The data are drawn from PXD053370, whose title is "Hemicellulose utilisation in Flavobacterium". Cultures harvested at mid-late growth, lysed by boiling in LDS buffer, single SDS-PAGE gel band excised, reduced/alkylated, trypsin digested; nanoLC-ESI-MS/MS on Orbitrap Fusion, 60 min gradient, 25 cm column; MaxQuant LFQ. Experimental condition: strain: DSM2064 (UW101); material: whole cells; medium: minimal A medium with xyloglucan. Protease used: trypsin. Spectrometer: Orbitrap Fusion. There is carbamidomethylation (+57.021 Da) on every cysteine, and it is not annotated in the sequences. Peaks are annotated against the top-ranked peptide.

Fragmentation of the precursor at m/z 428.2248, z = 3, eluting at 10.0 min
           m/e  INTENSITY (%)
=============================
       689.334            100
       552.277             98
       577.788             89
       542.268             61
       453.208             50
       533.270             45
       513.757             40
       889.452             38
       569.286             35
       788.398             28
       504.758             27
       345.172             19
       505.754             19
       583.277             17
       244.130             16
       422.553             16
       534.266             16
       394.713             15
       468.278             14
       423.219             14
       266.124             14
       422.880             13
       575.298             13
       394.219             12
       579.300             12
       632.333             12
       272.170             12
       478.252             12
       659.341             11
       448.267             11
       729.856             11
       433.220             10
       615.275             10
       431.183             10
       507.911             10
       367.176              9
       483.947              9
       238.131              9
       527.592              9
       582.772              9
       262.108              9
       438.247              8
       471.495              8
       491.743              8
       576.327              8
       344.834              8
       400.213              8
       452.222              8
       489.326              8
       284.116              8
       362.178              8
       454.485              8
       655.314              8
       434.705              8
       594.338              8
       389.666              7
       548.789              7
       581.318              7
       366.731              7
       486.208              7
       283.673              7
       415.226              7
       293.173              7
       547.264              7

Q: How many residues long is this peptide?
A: Its length is 11 residues.

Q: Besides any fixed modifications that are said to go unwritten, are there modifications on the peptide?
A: None.

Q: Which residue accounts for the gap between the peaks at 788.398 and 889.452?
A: The spacing of 101.054 matches threonine (T), whose residue mass is 101.048.

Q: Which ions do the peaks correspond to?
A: 266.124 [int. AGH], 345.172 [y5^2], 394.219 [b4], 422.553 [precursor-NH3^3], 453.208 [y3], 504.758 [y8-H2O^2], 513.757 [y8^2], 533.270 [y9-H2O^2], 534.266 [y4-H2O], 542.268 [y9^2], 552.277 [y4], 576.327 [b6-H2O], 577.788 [y10^2], 594.338 [b6], 689.334 [y5], 788.398 [y6], 889.452 [y7]

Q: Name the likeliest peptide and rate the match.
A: KAGHTVHVYDR (firm)

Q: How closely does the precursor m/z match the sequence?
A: Theoretical m/z 428.2265; mass error -4.1 ppm.